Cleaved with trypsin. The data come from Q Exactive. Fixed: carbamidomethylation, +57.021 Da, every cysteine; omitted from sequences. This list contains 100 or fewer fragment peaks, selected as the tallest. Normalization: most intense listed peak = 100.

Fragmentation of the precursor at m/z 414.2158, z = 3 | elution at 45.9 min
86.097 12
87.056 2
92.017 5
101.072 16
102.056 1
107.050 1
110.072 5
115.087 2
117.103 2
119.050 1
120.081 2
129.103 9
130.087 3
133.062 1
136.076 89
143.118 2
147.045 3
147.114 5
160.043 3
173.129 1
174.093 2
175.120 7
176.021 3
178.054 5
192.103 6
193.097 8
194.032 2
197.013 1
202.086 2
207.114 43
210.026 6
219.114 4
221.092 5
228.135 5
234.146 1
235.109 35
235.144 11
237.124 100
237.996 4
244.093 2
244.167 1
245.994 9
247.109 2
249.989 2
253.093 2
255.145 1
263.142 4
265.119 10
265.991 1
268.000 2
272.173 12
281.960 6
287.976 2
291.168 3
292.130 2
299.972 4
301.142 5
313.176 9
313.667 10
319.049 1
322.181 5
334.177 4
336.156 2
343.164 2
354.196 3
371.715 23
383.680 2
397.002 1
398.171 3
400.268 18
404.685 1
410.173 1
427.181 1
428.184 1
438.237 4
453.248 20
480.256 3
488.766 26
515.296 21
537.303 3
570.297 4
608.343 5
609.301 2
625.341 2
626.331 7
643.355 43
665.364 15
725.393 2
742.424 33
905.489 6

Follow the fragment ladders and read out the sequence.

From precursor m/z 414.2158 and charge 3+, the neutral mass comes to 1239.626 Da.

y series, reading in from the C-terminus, initial value water plus a proton (19.018):
y1 175.120: +156.102 = R
y2 272.173: +97.053 = P
y3 400.268: +128.095 = K
y4 515.296: +115.028 = D
y5 643.355: +128.059 = Q
y6 742.424: +99.069 = V
y7 905.489: +163.065 = Y
Delta mass, final y ion to intact peptide (MH+): 335.14 = an open gap

b series, N-terminal residue first, counted from a proton (1.007):
b2 265.119: +264.112 = possibly T + Y (order not shown)
b3 336.156: +71.037 = A

The steps fix [264.112]AYVQDKPR, where a mass stands for residues that they leave open.

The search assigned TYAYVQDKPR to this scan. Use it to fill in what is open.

- TY: calculated 264.111, observed 264.112
Peptide mass: 1239.625 Da (calculated).

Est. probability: 99%
Ions assigned:
ion	m/z
Q immonium	101.072
Y immonium	136.076
y1	175.120
int(YA-CO)	207.114
int(VQ)	228.135
int(YA)	235.109
int(YV-CO)	235.144
a2	237.124
int(QD)	244.093
b2-H2O	247.109
y2-NH3	255.145
int(YV)	263.142
b2	265.119
y2	272.173
y5-H2O 2+	313.176
y5-NH3 2+	313.667
y5 2+	322.181
int(AYV)	334.177
b3	336.156
int(VQD)	343.164
y6 2+	371.715
int(YAY)	398.171
y3	400.268
y7 2+	453.248
y8-NH3 2+	480.256
y8 2+	488.766
y4	515.296
y9 2+	570.297
y5-H2O	625.341
y5-NH3	626.331
y5	643.355
y6-NH3	725.393
y6	742.424
y7	905.489